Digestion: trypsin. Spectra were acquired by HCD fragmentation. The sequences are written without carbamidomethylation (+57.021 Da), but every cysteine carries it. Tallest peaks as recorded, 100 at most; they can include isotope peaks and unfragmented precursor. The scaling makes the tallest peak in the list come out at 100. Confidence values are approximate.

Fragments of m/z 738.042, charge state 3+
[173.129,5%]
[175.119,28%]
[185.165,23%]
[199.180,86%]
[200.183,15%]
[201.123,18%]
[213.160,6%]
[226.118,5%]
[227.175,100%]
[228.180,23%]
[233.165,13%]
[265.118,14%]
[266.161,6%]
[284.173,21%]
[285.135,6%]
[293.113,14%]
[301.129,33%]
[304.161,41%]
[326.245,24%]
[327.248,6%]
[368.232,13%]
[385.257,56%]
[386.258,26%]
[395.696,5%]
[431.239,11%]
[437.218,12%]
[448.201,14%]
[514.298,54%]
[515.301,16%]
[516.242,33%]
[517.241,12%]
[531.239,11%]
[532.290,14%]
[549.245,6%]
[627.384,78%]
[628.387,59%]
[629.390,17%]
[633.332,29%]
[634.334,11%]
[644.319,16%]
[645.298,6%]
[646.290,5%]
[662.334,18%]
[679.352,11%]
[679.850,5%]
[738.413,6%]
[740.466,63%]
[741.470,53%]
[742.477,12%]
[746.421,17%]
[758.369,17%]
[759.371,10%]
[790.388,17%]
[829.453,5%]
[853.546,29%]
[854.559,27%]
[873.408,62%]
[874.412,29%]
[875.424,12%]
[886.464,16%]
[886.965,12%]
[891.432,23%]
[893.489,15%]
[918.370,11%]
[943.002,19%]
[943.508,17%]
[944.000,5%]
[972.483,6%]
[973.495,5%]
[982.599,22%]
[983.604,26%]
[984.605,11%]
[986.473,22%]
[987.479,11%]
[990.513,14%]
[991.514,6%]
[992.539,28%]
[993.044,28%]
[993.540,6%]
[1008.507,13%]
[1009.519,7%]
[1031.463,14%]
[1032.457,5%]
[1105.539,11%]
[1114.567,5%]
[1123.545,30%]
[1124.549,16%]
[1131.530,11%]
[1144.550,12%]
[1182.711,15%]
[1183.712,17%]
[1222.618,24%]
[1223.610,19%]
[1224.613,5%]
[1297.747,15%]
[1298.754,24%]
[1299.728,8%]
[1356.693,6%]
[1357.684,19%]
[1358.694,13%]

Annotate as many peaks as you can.
mz,ion
284.173,y2
431.239,y3
532.290,y4
633.332,y5
746.421,y6
893.489,y7
1008.507,y8
1123.545,y9
1222.618,y10
301.129,b2
448.201,b3
549.245,b4
662.334,b5
790.388,b6
395.696,b6 2+
891.432,b7
990.513,b8
266.161,y2-H2O
1105.539,y9-H2O
531.239,b4-H2O
644.319,b5-H2O
873.408,b7-H2O
437.218,b7-H2O 2+
972.483,b8-H2O
634.334,a5
874.412,b7-H2O 13C
991.514,b8 13C
1009.519,y8 13C
1124.549,y9 13C
1223.610,y10 13C
1224.613,y10 13C2

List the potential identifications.
  YHFTIQTVVDDFLTTFHK: very strong
Probable co-eluting peptide: ILVIDDDKDSLEILLEPLR, charge 3, m/z 737.08; its peaks: y1 175.119, b2 227.175, b3 326.245, y3 385.257, y4 514.298, y5 627.384, y6 740.466, y7 853.546, y8 982.599, b10 1114.567, y10 1182.711, b12 1356.693